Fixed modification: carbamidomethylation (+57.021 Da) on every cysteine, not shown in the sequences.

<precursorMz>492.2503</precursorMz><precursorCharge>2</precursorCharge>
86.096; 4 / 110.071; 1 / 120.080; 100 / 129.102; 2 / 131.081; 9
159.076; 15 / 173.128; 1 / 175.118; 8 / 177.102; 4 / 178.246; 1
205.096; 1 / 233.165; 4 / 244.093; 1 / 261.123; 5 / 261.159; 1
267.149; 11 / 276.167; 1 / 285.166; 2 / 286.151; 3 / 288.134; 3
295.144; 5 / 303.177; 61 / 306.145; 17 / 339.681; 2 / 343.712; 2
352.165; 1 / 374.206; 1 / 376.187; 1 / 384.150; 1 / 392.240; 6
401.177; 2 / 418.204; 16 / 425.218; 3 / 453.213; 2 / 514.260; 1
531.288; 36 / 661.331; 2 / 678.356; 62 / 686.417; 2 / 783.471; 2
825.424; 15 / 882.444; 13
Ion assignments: y_1 (175.118), y_2 (303.177), y_3 (418.204), y_4 (531.288), y_5 (678.356), y_5^2+ (339.681), y_6 (825.424), y_7 (882.444), b_2 (159.076), b_3 (306.145), b_4 (453.213), y_2-H2O (285.166), y_2-NH3 (286.151), y_3-NH3 (401.177), y_4-NH3 (514.260), y_5-NH3 (661.331), b_3-H2O (288.134), a_2 (131.081), a_4 (425.218), int GF-CO (177.102), int GF (205.096), int FI-CO (233.165), int DQ (244.093), int FI (261.159), int FF-CO (267.149), int FF (295.144), int GFF (352.165), int FID (376.187), L/I immonium (86.096), F immonium (120.080)
Potential peptides:
1) TGFFIDQR [secure, 99%]
Modifications: none
Elemental formula: C45H66N12O13
Monoisotopic mass: 982.4872 Da
Precursor error: -1.2 ppm
Neutral mass: 982.486 Da
Order taken from the database: none

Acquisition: Sample origin: Prevotella intermedia ATCC 25611 = DSM 20706. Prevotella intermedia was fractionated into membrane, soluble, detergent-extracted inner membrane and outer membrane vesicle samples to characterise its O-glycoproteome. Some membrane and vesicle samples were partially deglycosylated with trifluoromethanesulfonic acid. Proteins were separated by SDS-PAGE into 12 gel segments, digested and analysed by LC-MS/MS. The peptides result from digestion with trypsin. Tandem mass spectra were obtained on Orbitrap Fusion Lumos.